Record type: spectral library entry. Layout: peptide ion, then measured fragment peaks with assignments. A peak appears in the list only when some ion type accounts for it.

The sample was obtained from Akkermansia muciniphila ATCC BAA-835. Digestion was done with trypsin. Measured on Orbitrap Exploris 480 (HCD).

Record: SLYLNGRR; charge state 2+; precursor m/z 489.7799
112.087 25 = imm R-NH3 / 136.076 73 = imm Y / 158.093 16 = y1-NH3 / 173.129 98 = a2 / 175.119 100 = y1
201.123 43 = b2 / 308.190 13 = y5++ / 364.186 29 = b3 / 389.720 62 = y6++ / 446.263 20 = y7++
481.261 57 = parent-NH3++ / 485.258 41 = y4-NH3 / 502.285 26 = y4 / 598.342 41 = y5-NH3 / 615.368 30 = y5
761.406 76 = y6-NH3 / 778.432 33 = y6 / 804.430 25 = b7
Est. probability: 0.98

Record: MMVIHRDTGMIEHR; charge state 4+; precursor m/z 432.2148
102.056 9 = imm E / 104.053 87 = imm M / 110.071 24 = imm H / 175.119 40 = y1 / 203.121 40 = MV-CO internal
231.115 11 = MV internal / 235.093 29 = a2 / 263.090 13 = b2 / 277.659 10 = y4++ / 312.177 47 = y2
417.872 18 = y10+++ / 441.220 37 = y3 / 455.564 21 = y11+++ / 488.588 13 = y12+++ / 521.251 18 = b9++
554.305 25 = y4 / 557.774 13 = y9++ / 617.797 9 = y10-NH3++ / 626.304 100 = y10++ / 682.846 78 = y11++
732.379 23 = y12++
Est. probability: 0.99

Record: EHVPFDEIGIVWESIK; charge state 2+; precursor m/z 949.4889
110.071 6 = imm H / 120.081 17 = imm F / 129.102 18 = y1-H2O / 159.091 5 = imm W / 249.098 32 = b2-H2O
267.109 97 = b2 / 347.230 6 = y3 / 348.167 14 = b3-H2O / 366.178 100 = b3 / 476.275 5 = y4
489.197 6 = PFDE internal / 602.281 5 = PFDEI internal / 659.305 5 = PFDEIG internal / 662.351 12 = y5 / 761.422 10 = y6
766.901 4 = y13++ / 767.408 6 = y13++ 13C / 931.526 15 = y8 / 1044.619 4 = y9 / 1173.649 7 = y10
1532.801 52 = y13 / 1533.805 58 = y13 13C
Est. probability: 0.99

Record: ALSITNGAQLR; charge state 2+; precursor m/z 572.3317
101.071 13 = imm Q / 157.133 39 = a2 / 173.128 21 = LS-CO internal / 175.119 25 = y1 / 185.128 25 = b2
201.123 12 = LS internal / 254.150 18 = b3-H2O / 272.162 23 = b3 / 544.324 22 = y5 / 658.363 33 = y6
759.410 100 = y7 / 872.491 19 = y8 / 959.526 68 = y9
Est. probability: 0.99

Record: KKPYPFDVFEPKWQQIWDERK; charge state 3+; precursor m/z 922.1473
129.102 51 = b2++ / 226.155 7 = KP internal / 233.129 14 = PY-CO internal / 240.170 6 = b2-NH3 / 257.197 22 = b2
261.124 11 = PY internal / 360.156 6 = PFD internal / 432.258 18 = y3 / 517.314 7 = b4 / 733.363 9 = y5
735.338 6 = PFDVFE internal / 757.401 15 = y11++ / 846.443 6 = y6 / 879.453 11 = y20+++ / 879.782 20 = y20+++ 13C
944.989 6 = y14++ / 945.489 7 = y14++ 13C / 974.504 7 = y7 / 1102.557 8 = y8 / 1124.570 41 = y17++
1206.093 5 = y18++ / 1206.596 8 = y18++ 13C / 1254.623 57 = y19++ / 1255.122 100 = y19++ 13C / 1288.644 7 = y9
1513.792 9 = y11
Est. probability: 0.99